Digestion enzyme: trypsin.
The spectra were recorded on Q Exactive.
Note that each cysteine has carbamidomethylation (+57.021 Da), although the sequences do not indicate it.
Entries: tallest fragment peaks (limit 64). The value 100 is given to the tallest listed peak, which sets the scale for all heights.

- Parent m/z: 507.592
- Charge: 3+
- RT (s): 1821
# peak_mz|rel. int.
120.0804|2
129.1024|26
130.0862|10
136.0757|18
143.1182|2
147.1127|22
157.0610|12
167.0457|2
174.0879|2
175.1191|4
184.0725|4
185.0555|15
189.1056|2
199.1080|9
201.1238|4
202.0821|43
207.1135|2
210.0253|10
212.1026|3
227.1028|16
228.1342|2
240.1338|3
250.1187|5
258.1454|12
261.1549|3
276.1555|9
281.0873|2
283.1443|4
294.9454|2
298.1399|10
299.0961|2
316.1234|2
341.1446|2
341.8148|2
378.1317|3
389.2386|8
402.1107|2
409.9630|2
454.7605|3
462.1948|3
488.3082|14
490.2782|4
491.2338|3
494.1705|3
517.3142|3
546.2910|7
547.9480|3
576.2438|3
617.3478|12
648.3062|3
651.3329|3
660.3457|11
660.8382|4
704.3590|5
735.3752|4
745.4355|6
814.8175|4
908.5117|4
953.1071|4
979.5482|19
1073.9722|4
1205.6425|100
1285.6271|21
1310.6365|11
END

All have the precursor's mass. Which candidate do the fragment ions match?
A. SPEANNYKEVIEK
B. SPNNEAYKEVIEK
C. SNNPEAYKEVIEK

SNNPEAYKEVIEK, labeled C.

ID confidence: high, 99%
Ions assigned: y1 at 147.11, y2 at 276.16, y3 at 389.24, y4 at 488.31, y5 at 617.35, y6 at 745.44, y7 at 908.51, y7^2 at 454.76, y8 at 979.55, y8^2 at 490.28, y10 at 1205.64, y11^2 at 660.35, b2 at 202.08, b3 at 316.12, y1-H2O at 129.10, y1-NH3 at 130.09, y2-H2O at 258.15, y9-NH3^2 at 546.29, y11-H2O^2 at 651.33, b2-H2O at 184.07, b2-NH3 at 185.06, b3-NH3 at 299.10, a2 at 174.09, PE-CO internal at 199.11, NP internal at 212.10, PE internal at 227.10, PEA internal at 298.14, NPE internal at 341.14, imm Y at 136.08